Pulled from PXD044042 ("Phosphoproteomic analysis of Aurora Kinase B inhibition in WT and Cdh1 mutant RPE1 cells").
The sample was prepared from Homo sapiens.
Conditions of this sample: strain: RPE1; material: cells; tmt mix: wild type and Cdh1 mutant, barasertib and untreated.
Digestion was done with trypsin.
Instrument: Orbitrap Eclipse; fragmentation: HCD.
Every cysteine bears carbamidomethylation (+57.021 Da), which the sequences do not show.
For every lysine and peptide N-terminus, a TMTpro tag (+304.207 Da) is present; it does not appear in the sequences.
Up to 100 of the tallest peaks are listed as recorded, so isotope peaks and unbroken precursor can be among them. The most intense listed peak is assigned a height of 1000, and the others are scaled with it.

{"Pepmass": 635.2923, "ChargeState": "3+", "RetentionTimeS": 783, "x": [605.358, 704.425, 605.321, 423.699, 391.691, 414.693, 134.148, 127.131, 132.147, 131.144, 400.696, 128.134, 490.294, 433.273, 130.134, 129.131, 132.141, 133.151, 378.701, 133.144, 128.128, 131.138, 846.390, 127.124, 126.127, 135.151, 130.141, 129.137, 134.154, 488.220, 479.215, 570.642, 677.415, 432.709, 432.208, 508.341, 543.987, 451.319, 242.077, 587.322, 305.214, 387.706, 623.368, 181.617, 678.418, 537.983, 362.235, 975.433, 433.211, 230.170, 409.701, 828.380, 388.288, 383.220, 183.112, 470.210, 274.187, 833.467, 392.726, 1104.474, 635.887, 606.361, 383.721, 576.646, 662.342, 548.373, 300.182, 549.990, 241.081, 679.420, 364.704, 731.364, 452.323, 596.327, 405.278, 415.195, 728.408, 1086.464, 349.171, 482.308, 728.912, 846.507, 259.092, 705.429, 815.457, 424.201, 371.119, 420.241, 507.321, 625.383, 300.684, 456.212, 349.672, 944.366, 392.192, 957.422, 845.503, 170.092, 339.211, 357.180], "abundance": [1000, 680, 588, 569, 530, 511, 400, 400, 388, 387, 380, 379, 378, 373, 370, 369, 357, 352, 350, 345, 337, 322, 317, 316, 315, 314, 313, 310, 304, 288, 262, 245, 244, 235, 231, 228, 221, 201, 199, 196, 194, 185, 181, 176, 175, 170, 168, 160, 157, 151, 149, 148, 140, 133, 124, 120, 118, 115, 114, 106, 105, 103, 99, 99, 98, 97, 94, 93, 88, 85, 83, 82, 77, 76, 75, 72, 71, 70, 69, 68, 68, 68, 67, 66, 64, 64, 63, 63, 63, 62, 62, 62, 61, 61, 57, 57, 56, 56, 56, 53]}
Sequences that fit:
- ENDLT(ph)EAT(ph)DK | 0.75
- none of these | 0.25
Peak labels:
126.127 → tag reporter
127.124 → tag reporter
127.131 → tag reporter
128.128 → tag reporter
128.134 → tag reporter
129.131 → tag reporter
129.137 → tag reporter
130.134 → tag reporter
130.141 → tag reporter
131.138 → tag reporter
131.144 → tag reporter
132.141 → tag reporter
132.147 → tag reporter
133.144 → tag reporter
133.151 → tag reporter
134.148 → tag reporter
134.154 → tag reporter
135.151 → tag reporter
305.214 → intact tag
400.696 → y4-H2O^2
409.701 → y4^2
451.319 → y1
452.323 → y1 iso1
957.422 → b5
1086.464 → b6